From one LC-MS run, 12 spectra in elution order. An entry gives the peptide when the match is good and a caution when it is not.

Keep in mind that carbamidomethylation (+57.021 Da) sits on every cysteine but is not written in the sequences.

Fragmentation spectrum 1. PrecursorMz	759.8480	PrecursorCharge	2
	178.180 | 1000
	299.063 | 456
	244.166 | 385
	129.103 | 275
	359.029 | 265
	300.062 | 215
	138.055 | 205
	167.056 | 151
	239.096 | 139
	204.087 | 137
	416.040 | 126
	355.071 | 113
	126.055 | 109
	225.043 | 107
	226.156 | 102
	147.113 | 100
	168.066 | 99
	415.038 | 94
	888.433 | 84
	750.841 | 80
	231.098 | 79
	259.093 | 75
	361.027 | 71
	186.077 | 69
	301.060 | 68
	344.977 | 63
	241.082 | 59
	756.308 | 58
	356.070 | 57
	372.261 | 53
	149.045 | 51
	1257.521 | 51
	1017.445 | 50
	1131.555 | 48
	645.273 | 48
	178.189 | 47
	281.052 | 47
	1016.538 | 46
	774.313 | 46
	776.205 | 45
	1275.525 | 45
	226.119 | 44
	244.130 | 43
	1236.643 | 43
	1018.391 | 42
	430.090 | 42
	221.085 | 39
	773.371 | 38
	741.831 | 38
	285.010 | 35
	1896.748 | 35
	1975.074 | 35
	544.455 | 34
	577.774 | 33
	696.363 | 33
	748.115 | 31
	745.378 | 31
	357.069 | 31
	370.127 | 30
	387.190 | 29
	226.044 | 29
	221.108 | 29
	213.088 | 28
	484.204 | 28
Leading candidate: EEEDKE[Methyl]DEEKPK
Reliability: 0.90
Fragment annotation: 244.166 y2; 129.103 y1-H2O; 226.156 y2-H2O; 147.113 y1; 888.433 y7; 750.841 parent-H2O^2; 231.098 a2; 259.093 b2; 241.082 b2-H2O; 756.308 b6-H2O; 372.261 y3; 1257.521 b10-H2O; 1131.555 y9; 1016.538 y8; 774.313 b6; 1275.525 b10; 1018.391 b8; 745.378 y6; 370.127 b3-H2O; 387.190 DKE[Methyl] internal

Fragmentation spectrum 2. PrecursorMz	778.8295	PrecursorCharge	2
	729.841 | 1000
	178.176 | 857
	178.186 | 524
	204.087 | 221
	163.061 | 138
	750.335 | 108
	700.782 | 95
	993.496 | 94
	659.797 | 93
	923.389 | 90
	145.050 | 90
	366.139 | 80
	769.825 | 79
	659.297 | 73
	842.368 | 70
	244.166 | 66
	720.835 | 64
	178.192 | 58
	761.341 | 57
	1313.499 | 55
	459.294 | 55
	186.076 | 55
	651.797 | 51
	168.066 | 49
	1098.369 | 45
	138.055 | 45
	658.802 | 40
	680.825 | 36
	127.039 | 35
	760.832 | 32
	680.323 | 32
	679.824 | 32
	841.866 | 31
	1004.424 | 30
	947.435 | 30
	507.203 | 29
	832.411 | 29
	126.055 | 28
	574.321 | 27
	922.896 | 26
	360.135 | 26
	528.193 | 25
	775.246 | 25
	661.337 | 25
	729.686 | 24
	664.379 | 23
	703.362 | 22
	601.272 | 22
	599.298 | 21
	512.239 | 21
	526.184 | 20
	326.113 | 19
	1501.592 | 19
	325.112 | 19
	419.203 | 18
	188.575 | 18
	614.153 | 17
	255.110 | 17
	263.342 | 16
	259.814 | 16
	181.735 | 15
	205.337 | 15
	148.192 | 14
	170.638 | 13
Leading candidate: GVTGS[Phospho]QDEEDSKPK
Reliability: 0.70
Competing matches: anything else (confidence 0.30)
Fragment annotation: 729.841 parent-H3PO4^2; 700.782 y12^2; 769.825 parent-H2O^2; 244.166 y2; 1313.499 b12; 459.294 y4; 651.797 y12-H3PO4^2; 1098.369 b10; 947.435 y8; 832.411 y7; 574.321 y5; 703.362 y6; 601.272 y11-H3PO4^2; 512.239 b6-H3PO4

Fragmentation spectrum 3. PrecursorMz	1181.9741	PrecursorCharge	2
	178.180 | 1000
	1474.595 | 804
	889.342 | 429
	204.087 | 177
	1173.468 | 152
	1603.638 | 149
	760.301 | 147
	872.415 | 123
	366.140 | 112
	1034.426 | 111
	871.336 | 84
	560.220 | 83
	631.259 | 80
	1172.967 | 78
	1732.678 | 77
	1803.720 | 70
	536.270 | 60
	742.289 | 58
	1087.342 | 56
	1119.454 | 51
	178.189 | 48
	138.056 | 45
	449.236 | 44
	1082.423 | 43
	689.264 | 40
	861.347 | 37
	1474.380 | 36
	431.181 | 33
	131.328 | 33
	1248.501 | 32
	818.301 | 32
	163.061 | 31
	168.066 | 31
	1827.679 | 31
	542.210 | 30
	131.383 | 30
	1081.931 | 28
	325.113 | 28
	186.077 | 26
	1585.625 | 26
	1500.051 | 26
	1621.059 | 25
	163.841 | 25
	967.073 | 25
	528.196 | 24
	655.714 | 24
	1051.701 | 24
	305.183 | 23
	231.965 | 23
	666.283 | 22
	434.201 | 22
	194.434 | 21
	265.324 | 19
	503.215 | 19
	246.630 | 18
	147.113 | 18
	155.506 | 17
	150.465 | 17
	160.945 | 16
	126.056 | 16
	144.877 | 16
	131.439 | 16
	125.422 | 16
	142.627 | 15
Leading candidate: AETEEAEEPEEDGED[Dehydrated]NASGSASK
Reliability: 0.40
Competing matches: AETEEAEEPEED[Dehydrated]GEDNASGSASK (confidence 0.40); AETEEAEEPEEDGE[Dehydrated]DNASGSASK (confidence 0.05); anything else (confidence 0.15)
The site of the modification is ambiguous.
Fragment annotation under the best match: 1474.595 y15; 889.342 b8; 1173.468 parent-H2O^2 M+1; 1603.638 y16; 760.301 b7; 871.336 b8-H2O; 560.220 b5; 631.259 b6; 1172.967 parent-H2O^2; 1732.678 y17; 1803.720 y18; 536.270 y6; 742.289 b7-H2O; 1119.454 y12; 449.236 y5; 861.347 a8; 431.181 b4; 1248.501 y13; 1827.679 b17; 542.210 b5-H2O; 1081.931 y21^2; 1585.625 y16-H2O; 528.196 PEEDG internal; 305.183 y3; 147.113 y1

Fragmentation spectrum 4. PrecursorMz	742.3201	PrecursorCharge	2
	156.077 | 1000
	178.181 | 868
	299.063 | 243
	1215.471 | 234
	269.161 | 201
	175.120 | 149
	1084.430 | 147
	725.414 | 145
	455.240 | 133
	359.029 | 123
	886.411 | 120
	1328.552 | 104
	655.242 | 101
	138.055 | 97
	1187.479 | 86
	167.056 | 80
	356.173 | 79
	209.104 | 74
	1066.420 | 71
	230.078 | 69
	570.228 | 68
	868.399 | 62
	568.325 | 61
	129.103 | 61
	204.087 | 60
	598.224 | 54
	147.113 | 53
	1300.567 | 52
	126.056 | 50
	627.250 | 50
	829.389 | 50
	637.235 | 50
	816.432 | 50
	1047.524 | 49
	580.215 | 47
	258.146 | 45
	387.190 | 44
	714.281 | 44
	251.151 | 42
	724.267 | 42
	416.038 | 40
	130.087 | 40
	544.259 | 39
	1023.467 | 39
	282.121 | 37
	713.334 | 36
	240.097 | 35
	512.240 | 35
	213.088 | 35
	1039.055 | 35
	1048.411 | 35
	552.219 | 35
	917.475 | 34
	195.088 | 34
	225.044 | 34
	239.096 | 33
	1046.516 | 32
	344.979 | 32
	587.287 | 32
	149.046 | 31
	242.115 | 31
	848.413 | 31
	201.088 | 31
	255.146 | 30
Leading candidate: DNSGSHGSPTSGMLH
Reliability: 0.99
Fragment annotation: 156.077 y1; 1215.471 b13; 269.161 y2; 1084.430 b12; 886.411 y9; 1328.552 b14; 655.242 b7; 1187.479 a13; 1066.420 b12-H2O; 230.078 b2; 570.228 a6; 868.399 y9-H2O; 598.224 b6; 1300.567 a14; 627.250 a7; 829.389 y8; 637.235 b7-H2O; 580.215 b6-H2O; 251.151 y2-H2O; 724.267 b8-H2O; 544.259 y5; 1023.467 y10; 282.121 GSH internal; 512.240 y10^2; 195.088 HG internal; 587.287 PTSGML internal; 242.115 GSP internal

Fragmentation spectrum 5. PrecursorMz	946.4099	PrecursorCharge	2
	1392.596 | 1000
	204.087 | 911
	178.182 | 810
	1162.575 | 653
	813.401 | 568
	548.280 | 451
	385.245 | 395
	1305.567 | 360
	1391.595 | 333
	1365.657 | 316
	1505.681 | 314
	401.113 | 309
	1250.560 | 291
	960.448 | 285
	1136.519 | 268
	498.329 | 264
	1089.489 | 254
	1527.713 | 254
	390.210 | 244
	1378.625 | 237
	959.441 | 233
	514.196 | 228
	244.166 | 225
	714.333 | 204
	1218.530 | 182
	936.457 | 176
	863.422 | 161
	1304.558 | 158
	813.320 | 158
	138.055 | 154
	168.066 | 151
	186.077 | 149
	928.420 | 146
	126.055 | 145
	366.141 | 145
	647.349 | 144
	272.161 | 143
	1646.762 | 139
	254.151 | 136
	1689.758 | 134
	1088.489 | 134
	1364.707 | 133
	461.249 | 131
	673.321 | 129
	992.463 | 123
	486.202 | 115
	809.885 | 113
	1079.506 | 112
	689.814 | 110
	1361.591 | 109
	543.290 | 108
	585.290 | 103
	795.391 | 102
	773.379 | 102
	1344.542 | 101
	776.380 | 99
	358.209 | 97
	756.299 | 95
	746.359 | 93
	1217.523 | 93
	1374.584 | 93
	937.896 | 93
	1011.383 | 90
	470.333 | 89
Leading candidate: CQ[Ammonia-loss]EIQNGSESEVSASQR
Reliability: 0.75
Competing matches: anything else (confidence 0.25)
Fragment annotation: 548.280 y5; 401.113 b3; 1250.560 y12; 1136.519 y11; 390.210 y3; 1378.625 y13; 514.196 b4; 863.422 y8; 813.320 b7; 647.349 y6; 461.249 y4; 992.463 y9; 486.202 a4; 1079.506 y10; 689.814 y13^2; 1361.591 y13-NH3; 1344.542 b12; 756.299 b6; 746.359 y14^2; 937.896 parent-NH3^2; 1011.383 b9-H2O

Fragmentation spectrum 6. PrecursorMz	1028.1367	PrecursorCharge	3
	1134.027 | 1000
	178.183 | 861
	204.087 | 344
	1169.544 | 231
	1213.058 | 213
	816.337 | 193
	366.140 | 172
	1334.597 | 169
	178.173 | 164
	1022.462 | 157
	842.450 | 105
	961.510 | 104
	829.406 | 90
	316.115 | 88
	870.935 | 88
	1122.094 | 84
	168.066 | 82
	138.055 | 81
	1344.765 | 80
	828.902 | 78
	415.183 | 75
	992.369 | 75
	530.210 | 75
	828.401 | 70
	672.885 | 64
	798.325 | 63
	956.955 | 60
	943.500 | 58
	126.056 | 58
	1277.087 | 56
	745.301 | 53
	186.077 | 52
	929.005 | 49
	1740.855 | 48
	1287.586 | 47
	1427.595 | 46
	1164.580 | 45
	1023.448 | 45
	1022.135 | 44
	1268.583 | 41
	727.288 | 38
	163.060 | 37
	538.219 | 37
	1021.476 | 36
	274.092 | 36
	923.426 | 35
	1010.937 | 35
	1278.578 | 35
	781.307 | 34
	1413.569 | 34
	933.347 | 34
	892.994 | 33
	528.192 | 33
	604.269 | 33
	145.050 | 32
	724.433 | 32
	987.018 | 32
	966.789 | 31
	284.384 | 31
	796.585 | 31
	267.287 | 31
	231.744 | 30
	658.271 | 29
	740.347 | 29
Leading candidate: GEEVDQSAPEQEQPATVSHEEEQ[Deamidated]ASTIR
Reliability: 0.75
Competing matches: anything else (confidence 0.25)
Fragment annotation: 1134.027 y20^2; 1169.544 y21^2; 1213.058 y22^2; 816.337 b8; 1334.597 y24^2; 1022.462 parent-NH3^3; 829.406 y15^2 M+2; 316.115 b3; 828.902 y15^2 M+1; 415.183 b4; 530.210 b5; 828.401 y15^2; 798.325 b8-H2O; 956.955 y17^2; 1277.087 y23^2; 745.301 b7; 1287.586 y11; 1427.595 b13; 1022.135 parent-H2O^3; 1268.583 y23-NH3^2; 727.288 b7-H2O; 658.271 b6

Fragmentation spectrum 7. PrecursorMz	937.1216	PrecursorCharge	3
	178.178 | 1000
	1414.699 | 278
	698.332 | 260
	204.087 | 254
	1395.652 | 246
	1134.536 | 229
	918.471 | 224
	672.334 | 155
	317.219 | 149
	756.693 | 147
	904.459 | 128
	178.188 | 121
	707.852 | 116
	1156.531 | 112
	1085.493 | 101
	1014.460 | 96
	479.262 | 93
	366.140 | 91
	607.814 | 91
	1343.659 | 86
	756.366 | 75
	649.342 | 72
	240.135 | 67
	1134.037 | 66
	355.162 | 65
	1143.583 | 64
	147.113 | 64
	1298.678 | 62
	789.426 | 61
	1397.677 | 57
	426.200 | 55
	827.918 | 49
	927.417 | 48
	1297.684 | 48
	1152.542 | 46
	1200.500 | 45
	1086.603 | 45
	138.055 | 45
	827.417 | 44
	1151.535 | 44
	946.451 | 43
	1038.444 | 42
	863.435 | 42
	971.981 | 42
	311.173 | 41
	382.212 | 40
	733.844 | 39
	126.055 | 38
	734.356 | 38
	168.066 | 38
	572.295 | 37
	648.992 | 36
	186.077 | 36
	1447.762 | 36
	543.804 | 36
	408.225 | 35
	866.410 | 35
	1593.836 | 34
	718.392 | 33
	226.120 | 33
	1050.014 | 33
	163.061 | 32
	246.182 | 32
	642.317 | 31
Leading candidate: APAPAAPAAAEPQAEAPAAAASSEQS[Phospho]VAVK
Reliability: 0.65
Competing matches: APAPAAPAAAEPQAEAPAAAASS[Phospho]EQSVAVK (confidence 0.30)
The site of the modification is ambiguous.
Fragment annotation under the best match: 1414.699 b16; 698.332 y14^2; 1395.652 y14; 918.471 b11; 317.219 y3; 904.459 parent-H3PO4^3; 1156.531 y11; 1085.493 y10; 1014.460 y9; 479.262 b6; 1343.659 b15; 649.342 y14-H3PO4^2; 240.135 b3; 355.162 EPQ internal; 1143.583 b13; 147.113 y1; 1298.678 y14-H3PO4 M+1; 789.426 b10; 1397.677 b16-NH3; 426.200 AEPQ internal; 927.417 y8; 1297.684 y14-H3PO4; 946.451 y19^2; 311.173 APAA internal; 382.212 PAAAA internal; 733.844 y15^2; 408.225 b5; 718.392 b9; 226.120 PQ internal; 246.182 y2

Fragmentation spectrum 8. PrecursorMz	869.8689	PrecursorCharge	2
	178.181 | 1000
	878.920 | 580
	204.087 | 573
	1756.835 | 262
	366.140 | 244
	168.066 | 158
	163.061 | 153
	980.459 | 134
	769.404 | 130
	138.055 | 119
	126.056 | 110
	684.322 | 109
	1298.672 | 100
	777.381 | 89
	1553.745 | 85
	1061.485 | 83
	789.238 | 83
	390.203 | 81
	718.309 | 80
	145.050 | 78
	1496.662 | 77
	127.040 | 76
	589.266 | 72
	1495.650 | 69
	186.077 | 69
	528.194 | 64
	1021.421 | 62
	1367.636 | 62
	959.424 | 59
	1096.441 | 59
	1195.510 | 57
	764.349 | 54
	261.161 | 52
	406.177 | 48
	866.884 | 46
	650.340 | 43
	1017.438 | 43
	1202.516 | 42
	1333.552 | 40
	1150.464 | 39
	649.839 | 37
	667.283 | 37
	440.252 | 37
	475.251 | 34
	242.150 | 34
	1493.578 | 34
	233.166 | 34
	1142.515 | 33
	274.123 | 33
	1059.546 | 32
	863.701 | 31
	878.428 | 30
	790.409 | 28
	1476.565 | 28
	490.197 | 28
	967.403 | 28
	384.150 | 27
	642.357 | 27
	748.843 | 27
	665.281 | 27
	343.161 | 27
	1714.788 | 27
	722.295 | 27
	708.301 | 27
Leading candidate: NVEM[Oxidation]VEGNQGQMCIN
Reliability: 0.90
Fragment annotation: 718.309 b6; 589.266 b5; 1021.421 y9; 406.177 y3; 1017.438 b9; 1202.516 b11; 1333.552 b12; 1150.464 y10; 1493.578 b13; 1476.565 b13-NH3; 490.197 b4; 665.281 y5; 343.161 b3; 722.295 y6

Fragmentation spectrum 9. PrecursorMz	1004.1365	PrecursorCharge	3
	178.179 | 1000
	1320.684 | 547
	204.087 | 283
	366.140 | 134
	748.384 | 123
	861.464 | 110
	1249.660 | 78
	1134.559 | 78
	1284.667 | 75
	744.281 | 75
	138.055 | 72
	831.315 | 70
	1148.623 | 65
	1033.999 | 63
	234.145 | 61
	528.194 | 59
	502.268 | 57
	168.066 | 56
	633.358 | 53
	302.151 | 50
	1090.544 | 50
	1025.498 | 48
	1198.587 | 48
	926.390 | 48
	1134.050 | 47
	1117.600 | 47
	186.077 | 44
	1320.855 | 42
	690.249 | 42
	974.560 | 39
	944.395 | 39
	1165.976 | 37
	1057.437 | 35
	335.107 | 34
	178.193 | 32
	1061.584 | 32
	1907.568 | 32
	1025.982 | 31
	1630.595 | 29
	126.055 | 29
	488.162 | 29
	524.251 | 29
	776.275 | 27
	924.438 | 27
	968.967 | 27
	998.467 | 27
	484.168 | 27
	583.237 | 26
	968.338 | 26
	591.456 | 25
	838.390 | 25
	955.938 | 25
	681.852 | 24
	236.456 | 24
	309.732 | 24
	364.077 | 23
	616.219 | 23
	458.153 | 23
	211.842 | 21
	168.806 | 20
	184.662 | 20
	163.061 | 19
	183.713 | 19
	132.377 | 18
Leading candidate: DDQQ[Deamidated]QGASLGTSQDNSQTSSLIDGQTLSK
Reliability: 0.45
Competing matches: DDQ[Deamidated]QQGASLGTSQDNSQTSSLIDGQTLSK (confidence 0.40); anything else (confidence 0.15)
The site of the modification is ambiguous.
Fragment annotation under the best match: 748.384 y7; 861.464 y8; 1249.660 y12; 1134.559 y22^2 M+1; 744.281 b7; 831.315 b8; 1148.623 y11; 1033.999 y20^2; 234.145 y2; 633.358 y6; 1090.544 y21^2; 1025.498 y20-NH3^2; 926.390 b9-H2O; 1134.050 y22^2; 974.560 y9; 944.395 b9; 1061.584 y10; 488.162 b4; 998.467 parent-NH3^3; 616.219 b5

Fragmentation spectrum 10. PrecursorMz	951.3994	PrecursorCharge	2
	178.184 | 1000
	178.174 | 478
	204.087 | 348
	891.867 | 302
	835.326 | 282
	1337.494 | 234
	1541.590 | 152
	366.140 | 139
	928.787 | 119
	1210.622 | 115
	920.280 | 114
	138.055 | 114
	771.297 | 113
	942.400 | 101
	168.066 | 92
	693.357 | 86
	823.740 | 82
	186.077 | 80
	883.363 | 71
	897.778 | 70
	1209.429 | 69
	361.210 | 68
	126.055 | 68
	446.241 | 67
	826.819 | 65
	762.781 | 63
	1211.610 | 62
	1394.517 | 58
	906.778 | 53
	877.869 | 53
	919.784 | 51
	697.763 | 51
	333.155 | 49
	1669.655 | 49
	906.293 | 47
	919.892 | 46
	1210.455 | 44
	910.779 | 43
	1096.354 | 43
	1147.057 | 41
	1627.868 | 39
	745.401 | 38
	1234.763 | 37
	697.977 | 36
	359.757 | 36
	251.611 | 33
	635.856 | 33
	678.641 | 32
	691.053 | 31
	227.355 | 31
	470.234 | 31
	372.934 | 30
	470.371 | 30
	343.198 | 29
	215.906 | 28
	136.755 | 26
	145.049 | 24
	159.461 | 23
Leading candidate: KECENCDCLQGFQLT
Reliability: 0.99
Fragment annotation: 891.867 b14^2; 835.326 b13^2; 1337.494 b10; 1541.590 b12; 771.297 b12^2; 942.400 parent-H2O^2; 693.357 y6; 883.363 b14-NH3^2; 1209.429 b9; 361.210 y3; 446.241 LQGF internal; 826.819 b13-NH3^2; 762.781 b12-NH3^2; 1394.517 b11; 697.763 b11^2; 333.155 QGF internal; 1669.655 b13; 1096.354 b8; 343.198 y3-H2O

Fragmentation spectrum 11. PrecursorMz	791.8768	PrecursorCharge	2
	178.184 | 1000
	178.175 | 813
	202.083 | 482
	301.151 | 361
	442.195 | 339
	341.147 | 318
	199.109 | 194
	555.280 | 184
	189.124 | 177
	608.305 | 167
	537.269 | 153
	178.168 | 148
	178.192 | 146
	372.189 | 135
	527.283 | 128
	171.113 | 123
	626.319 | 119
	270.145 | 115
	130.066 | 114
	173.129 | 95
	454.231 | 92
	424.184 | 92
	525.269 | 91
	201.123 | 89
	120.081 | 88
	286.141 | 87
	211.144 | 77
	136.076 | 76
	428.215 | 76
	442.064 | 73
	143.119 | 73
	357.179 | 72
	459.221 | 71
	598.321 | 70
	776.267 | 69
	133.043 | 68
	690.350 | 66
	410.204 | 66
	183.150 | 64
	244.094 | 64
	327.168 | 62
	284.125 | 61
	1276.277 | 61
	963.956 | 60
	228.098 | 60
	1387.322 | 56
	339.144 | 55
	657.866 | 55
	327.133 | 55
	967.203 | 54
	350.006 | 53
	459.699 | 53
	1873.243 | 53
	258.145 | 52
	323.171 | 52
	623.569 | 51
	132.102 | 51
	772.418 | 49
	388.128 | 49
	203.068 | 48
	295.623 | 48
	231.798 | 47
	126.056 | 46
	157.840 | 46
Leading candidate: SNVASTAACSSASSLGL
Reliability: 0.90
Fragment annotation: 202.083 b2; 301.151 b3; 442.195 b5-NH3; 189.124 y2; 372.189 b4; 171.113 y2-H2O; 459.221 b5; 133.043 imm. C(cam); 284.125 b3-NH3; 258.145 VAS internal; 132.102 y1

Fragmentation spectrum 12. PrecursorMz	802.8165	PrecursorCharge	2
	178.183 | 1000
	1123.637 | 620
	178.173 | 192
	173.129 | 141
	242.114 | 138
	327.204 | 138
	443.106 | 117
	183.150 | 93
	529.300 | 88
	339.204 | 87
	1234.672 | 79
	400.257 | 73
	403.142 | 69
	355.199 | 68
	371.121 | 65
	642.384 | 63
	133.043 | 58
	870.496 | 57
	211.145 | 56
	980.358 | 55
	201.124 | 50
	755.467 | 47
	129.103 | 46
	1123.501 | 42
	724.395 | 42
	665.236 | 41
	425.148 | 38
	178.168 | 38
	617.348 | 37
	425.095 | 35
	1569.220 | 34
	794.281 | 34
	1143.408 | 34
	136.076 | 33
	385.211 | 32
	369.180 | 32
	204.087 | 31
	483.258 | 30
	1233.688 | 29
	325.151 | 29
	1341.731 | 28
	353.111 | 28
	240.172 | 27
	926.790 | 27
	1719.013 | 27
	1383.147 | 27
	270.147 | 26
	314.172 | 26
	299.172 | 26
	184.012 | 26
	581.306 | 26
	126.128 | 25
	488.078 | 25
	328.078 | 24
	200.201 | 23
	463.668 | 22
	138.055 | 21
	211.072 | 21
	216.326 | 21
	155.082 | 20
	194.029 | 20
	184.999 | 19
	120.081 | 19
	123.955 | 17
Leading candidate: TVCTYWEDFHSC
Reliability: 0.85
Competing matches: anything else (confidence 0.15)
Fragment annotation: 173.129 a2; 403.142 y3; 133.043 imm. C(cam); 980.358 y7; 201.124 b2; 665.236 y5; 794.281 y6; 136.076 imm. Y; 120.081 imm. F

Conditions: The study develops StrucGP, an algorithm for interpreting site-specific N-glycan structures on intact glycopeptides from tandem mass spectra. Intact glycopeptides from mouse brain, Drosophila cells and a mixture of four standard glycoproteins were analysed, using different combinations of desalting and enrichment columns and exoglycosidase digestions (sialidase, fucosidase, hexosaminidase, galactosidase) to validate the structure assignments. Sample conditions: organism: Mus musculus; material: brain; treatment: fucosidase. Proteins were cut into peptides with trypsin. Spectra were acquired by HCD fragmentation; the instrument was Orbitrap Fusion Lumos.